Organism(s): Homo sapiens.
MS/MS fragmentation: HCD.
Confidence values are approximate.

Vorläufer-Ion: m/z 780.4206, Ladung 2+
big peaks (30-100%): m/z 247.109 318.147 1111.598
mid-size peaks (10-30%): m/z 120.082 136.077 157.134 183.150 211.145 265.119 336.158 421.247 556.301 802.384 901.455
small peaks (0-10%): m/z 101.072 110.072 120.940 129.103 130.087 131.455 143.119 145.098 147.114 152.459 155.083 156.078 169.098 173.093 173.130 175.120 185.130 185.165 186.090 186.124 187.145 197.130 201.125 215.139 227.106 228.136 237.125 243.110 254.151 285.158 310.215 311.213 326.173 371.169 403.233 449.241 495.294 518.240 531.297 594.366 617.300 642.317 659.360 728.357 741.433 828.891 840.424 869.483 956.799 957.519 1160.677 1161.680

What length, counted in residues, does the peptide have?
A total of 14 residues.

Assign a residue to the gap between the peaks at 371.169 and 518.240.
Between the peaks lies a gap of 147.071, matching phenylalanine (F), for which the residue mass is 147.068.

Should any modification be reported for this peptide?
None.

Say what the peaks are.
b3-H2O+ at 318.15, y10+ at 1111.60, b2-H2O+ at 247.11, b3+ at 336.16, a4+ at 421.25, int. IP-CO at 183.15, Imm-Y at 136.08, int. IP at 211.15, y7+ at 802.38, b2+ at 265.12, Imm-F at 120.08, y10++ at 556.30, y8+ at 901.46, int. AI-CO at 157.13, int. TA at 173.09, y4+ at 518.24, Imm-Q at 101.07, int. TA-CO at 145.10, y2+ at 243.11, a2+ at 237.13, y1+ at 156.08, y5+ at 617.30, int. PIVGQV at 594.37, b4+ at 449.24, Imm-H at 110.07, int. PIV at 310.22, int. QV at 228.14, int. PIVGQ at 495.29, int. AI at 185.13, int. VGQ at 285.16, int. TA-H2O at 155.08, y3+ at 371.17, int. GQ at 186.09

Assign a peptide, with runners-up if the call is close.
YTAIPIVGQVFQSH 0.99

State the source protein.
Microsomal triglyceride transfer protein large subunit (MTTP, P55157), residues 284 to 297.